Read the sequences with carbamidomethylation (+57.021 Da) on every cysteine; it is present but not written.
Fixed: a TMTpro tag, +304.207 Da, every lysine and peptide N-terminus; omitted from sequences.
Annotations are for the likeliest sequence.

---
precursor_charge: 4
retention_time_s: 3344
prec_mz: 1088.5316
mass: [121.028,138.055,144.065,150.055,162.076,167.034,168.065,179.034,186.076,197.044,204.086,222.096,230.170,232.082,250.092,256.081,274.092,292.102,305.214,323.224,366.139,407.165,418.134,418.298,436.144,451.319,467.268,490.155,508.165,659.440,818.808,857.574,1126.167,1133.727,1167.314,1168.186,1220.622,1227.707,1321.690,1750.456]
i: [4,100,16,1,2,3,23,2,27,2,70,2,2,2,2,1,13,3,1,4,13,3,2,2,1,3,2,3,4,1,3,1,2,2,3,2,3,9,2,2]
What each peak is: nothing assigned
Likeliest peptide: unknown
Observed mass: 4350.097 Da

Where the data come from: Sample origin: Homo sapiens. Conditions of this sample: material: aortic valve leaflet; extract: guanidine HCl extract, glycopeptide enriched (HILIC-Z); multiplexed groups: control valve, noncalcified and calcified regions of diseased valve, pooled reference. The protein sample was treated with trypsin for digestion. Peptides were fragmented with HCD and the spectra were recorded on Orbitrap Ascend.